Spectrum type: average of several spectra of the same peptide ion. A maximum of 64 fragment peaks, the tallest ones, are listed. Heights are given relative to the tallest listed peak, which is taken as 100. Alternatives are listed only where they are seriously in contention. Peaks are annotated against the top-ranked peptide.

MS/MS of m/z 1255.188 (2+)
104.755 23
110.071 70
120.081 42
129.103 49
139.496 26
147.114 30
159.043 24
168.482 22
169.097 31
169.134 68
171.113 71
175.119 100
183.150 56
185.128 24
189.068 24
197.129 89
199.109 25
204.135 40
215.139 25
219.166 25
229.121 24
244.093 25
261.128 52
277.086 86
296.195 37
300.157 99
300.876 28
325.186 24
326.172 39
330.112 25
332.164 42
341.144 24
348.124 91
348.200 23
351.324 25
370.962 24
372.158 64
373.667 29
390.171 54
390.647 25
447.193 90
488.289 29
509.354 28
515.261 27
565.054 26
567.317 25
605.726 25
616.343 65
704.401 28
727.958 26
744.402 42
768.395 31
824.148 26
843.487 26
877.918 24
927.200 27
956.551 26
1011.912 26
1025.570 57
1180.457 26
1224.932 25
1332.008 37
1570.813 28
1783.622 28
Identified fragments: y1 +K 147.114, y2 +G 204.135, y5 +GNI 488.289, y7 +GA 616.343, y8 +Q 744.402, y10 +LV 956.551, b2 +VA 171.113, b3 +E 300.157, b4 +M(+15.99) 447.193, y1-18 129.103, b6-64 567.317, int. AEM(+15.99)-18 330.112, int. M(+15.99)LA 332.164, int. AEM(+15.99) 348.124, int. EM(+15.99)L-18 372.158, int. EM(+15.99)L 390.171
Peptide call: VAEM(+15.99)LAPVLTGNDLILVQGAGNIGK (fairly confident, 90%)
Modified residues: oxidation on M4
Elemental formula: C110H189N29O35S
Matched intensity: 34%
Bonds covered: 9 of 24
Protein: UDP-N-acetylmuramate--L-alanine ligase (murC, P17952)
Residues whose order the peaks leave open: V1-A2, L5-I15, L16-V17, G19-A20, G21-I23

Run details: The biological material was derived from Escherichia coli. Fragmentation technique: HCD.